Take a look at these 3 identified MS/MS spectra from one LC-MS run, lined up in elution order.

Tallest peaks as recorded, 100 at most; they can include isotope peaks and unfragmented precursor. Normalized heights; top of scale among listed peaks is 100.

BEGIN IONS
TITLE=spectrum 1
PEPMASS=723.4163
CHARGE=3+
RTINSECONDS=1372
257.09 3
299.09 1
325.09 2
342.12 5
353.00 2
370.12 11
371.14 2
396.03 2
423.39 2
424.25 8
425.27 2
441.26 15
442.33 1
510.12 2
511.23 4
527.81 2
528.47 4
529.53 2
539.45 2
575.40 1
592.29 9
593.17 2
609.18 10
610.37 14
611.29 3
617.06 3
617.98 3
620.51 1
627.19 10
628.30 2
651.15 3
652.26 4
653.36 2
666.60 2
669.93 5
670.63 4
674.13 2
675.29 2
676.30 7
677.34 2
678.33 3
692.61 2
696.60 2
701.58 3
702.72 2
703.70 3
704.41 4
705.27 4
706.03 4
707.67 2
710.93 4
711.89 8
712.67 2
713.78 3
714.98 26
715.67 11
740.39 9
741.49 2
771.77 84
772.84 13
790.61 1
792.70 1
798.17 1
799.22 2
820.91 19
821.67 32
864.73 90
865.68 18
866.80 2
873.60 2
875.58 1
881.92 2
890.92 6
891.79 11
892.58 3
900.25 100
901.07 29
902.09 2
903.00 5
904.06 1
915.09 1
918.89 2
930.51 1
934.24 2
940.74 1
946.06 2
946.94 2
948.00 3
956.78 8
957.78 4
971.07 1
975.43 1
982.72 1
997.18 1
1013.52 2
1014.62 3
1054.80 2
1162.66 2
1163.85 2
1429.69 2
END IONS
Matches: {"AANIASVLPVAPTDIAFKEIK": 0.99}
Mods: none | Monoisotopic mass: 2167.2253 Da | Mass error: +0.8 ppm | Bonds covered: 7 of 20 | Precursor neutral mass: 2167.227 Da
Assigned peaks:
ion	m/z
b3	257.09
a4	342.12
b4	370.12
b4 isotope	371.14
b5-NH3	424.25
b5-NH3 isotope	425.27
b5	441.26
b5 isotope	442.33
b6-H2O	510.12
b6-NH3	511.23
b7-H2O	609.18
b7-NH3	610.37
b7-NH3 isotope	611.29
y11++	617.06
b7	627.19
b7 isotope	628.30
y13++	714.98
b8	740.39
b8 isotope	741.49
y14++	771.77
y15++	820.91
y16++	864.73
y17++	900.25
y18++	956.78

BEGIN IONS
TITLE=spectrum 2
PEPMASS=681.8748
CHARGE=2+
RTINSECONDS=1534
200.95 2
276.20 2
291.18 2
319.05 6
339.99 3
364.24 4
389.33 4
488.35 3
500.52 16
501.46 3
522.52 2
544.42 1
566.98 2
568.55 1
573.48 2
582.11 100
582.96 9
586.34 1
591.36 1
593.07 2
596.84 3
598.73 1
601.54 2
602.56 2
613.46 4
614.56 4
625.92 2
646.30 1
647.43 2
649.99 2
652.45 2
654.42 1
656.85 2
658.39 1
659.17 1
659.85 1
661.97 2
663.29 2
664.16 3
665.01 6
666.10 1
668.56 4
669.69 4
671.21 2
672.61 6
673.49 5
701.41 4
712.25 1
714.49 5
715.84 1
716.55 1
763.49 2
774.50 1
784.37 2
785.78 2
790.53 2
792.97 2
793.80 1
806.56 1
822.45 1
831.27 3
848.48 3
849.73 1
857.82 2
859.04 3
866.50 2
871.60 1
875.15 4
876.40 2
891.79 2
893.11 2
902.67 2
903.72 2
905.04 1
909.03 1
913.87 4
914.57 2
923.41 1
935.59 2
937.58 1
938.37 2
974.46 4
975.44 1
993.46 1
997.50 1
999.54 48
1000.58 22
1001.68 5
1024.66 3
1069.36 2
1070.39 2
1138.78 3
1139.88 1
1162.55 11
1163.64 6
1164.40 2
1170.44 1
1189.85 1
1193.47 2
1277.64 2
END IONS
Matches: {"SIYPWDIVITR": 0.99}
Mods: none | Monoisotopic mass: 1361.7343 Da | Mass error: +0.5 ppm | Bonds covered: 6 of 10 | Precursor neutral mass: 1361.735 Da
Assigned peaks:
ion	m/z
b2	200.95
y2	276.20
b3	364.24
y3	389.33
y4	488.35
y8++	500.52
y9++	582.11
y5	601.54
b8	974.46
b8 isotope	975.44
y8	999.54
y8 isotope	1000.58
y9	1162.55
y9 isotope	1163.64

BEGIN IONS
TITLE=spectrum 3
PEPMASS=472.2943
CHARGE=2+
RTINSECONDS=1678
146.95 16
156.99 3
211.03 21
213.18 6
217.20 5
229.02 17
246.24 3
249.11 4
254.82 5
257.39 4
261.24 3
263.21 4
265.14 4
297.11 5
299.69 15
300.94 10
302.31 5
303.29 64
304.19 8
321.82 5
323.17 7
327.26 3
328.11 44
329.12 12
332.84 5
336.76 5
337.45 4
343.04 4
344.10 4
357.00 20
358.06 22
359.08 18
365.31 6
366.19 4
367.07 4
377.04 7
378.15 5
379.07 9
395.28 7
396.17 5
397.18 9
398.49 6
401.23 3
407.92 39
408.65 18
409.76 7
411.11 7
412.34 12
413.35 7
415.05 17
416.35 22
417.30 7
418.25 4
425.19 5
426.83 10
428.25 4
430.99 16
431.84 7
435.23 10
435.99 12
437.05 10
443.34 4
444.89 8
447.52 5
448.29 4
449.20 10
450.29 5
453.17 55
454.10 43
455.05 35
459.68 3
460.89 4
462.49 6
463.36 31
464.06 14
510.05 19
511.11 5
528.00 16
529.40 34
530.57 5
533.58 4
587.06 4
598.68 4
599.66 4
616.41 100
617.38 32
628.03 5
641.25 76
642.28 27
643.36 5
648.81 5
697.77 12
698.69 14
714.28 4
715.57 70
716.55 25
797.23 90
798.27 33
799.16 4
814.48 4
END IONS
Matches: {"[Acetyl]-SVVSLLGVK": 0.99}
Mods: acetylation on the N-terminus | Monoisotopic mass: 942.5750 Da | Mass error: -1.0 ppm | Bonds covered: 8 of 8 | Precursor neutral mass: 942.574 Da
Assigned peaks:
ion	m/z
y1	146.95
b2-H2O	211.03
b2	229.02
y2	246.24
y3	303.29
b3	328.11
b4-H2O	397.18
y8++	407.92
b4	415.05
y4	416.35
y4 isotope	417.30
prec-H2O++	463.36
y5	529.40
y5 isotope	530.57
y6	616.41
y6 isotope	617.38
b6	641.25
b6 isotope	642.28
y7	715.57
y7 isotope	716.55
y8	814.48

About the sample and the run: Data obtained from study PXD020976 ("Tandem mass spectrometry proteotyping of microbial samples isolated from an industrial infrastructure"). Proteins were proteolysed with trypsin. The instrument in this experiment was LTQ Orbitrap. Fragments were measured at unit resolution, so match them within 0.5 m/z.